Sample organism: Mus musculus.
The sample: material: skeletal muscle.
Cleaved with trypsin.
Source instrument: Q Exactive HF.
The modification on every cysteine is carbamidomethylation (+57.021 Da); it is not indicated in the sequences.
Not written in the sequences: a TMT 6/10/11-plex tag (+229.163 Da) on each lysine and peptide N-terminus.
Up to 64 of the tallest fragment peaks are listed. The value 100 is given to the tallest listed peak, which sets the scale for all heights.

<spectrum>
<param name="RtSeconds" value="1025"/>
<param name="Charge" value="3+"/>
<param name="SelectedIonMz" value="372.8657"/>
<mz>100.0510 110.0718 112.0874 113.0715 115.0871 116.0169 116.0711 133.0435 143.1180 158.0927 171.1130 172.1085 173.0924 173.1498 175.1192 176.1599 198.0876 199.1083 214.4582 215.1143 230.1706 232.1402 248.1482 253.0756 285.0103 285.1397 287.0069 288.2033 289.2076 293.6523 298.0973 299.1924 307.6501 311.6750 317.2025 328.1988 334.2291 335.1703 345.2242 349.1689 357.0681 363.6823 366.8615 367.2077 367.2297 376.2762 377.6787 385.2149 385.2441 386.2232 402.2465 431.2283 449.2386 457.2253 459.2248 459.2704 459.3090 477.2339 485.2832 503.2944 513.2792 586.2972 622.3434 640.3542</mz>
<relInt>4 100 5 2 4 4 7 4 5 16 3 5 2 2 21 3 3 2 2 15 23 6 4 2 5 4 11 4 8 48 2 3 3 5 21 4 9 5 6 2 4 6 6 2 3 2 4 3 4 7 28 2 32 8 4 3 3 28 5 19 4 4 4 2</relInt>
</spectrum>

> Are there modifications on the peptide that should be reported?
No modification to report.

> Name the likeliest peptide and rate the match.
SCHTGLGR
Confidence: firm, 98%

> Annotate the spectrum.
110.0718 imm H
112.0874 imm R-17
133.0435 imm C(cam)
143.1180 GL-28 internal
158.0927 y1-17
171.1130 GL internal
175.1192 y1
215.1143 y2-17
230.1706 intact tag
232.1402 y2
289.2076 a1
298.0973 CH internal
307.6501 b3^2
311.6750 y6-18^2
317.2025 b1
328.1988 y3-17
345.2242 y3
349.1689 b4-18^2
366.8615 precursor-18^3
377.6787 b5-18^2
402.2465 y4
449.2386 a2
459.2248 b2-18
477.2339 b2
485.2832 y5-18
503.2944 y5
586.2972 a3
622.3434 y6-18
640.3542 y6

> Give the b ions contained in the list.
b1, b2 and b3.

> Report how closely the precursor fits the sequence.
The computed m/z is 372.8642; the error is therefore +3.9 ppm.

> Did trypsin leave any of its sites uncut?
None present.